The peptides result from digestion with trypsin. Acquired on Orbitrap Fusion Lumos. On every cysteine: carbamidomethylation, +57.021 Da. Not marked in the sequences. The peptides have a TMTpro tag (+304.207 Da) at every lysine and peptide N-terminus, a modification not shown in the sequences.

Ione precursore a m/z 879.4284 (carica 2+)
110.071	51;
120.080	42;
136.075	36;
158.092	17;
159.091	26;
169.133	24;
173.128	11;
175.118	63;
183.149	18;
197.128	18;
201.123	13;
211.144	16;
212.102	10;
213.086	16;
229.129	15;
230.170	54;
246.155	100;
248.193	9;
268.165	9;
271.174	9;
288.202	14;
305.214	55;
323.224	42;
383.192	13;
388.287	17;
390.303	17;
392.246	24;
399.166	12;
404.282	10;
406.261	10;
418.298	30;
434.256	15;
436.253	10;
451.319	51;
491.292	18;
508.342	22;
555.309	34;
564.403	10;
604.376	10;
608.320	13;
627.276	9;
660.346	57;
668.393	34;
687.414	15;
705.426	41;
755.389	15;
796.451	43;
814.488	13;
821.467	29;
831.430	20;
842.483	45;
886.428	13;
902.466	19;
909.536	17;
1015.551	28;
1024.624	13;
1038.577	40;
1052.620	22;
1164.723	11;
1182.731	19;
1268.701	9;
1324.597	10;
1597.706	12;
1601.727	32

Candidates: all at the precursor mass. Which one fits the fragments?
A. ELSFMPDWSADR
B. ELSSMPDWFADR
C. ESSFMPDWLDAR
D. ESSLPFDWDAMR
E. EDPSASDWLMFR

C, peptide ESSFMPDWLDAR. Matched b and y ions: 3 for A, 3 for B, 8 for C, 4 for D and 3 for E.

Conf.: 0.99
Fragment assignments:
y1 175.118
y2 246.155
y5 660.346
y11 1324.597
b1 434.256
b3 608.320
b4 755.389
b5 886.428
y1-NH3 158.092
y2-NH3 229.129
a1 406.261
internal PDW 399.166
internal PDWLD 627.276
imm. F 120.080
imm. W 159.091
whole tag 305.214
Likely co-fragmented peptide: WITHPLFSEELGVPTDGK (3+), giving y1 451.319, y2 508.342, b2 604.376, b3 705.426, y5 821.467, b4 842.483, b6 1052.620